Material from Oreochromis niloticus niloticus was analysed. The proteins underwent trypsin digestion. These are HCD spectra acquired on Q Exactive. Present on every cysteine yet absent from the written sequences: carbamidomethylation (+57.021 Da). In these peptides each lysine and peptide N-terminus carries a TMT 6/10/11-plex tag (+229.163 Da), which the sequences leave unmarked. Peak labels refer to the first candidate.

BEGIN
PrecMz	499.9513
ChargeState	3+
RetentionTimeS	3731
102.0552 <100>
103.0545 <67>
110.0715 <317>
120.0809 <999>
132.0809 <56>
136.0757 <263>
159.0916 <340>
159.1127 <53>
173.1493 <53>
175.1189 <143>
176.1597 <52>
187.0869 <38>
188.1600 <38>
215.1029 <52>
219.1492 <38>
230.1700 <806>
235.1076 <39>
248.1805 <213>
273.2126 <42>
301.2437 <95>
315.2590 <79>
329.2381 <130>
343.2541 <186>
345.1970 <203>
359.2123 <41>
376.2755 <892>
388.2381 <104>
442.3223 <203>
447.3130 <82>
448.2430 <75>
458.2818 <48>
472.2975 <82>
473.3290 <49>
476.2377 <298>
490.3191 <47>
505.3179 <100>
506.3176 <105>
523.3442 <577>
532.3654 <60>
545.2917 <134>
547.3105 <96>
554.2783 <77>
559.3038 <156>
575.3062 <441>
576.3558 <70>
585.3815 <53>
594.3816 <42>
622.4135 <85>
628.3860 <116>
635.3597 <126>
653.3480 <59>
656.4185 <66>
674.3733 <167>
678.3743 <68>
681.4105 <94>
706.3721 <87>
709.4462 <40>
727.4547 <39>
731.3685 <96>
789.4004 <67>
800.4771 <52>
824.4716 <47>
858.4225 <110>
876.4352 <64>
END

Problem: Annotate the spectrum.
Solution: 120.0809 [imm(F)], 215.1029 [int VD], 230.1700 [intact tag], 345.1970 [b1], 376.2755 [y1], 448.2430 [a2], 476.2377 [b2], 506.3176 [y2-NH3], 523.3442 [y2], 547.3105 [a3], 575.3062 [b3], 622.4135 [y3], 674.3733 [b4], 709.4462 [y4], 789.4004 [b5], 824.4716 [y5], 858.4225 [b6-H2O], 876.4352 [b6]

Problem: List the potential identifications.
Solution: DMVVDSVFK (0.99)

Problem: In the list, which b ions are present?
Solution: b1, b2, b3, b4, b5 and b6.

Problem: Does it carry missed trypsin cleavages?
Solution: The peptide contains none.

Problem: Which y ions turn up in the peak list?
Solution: y1, y2, y3, y4 and y5.

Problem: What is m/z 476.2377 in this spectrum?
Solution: For m/z 476.2377, the assignment is b2: the first 2 residues (DM), charge 1+.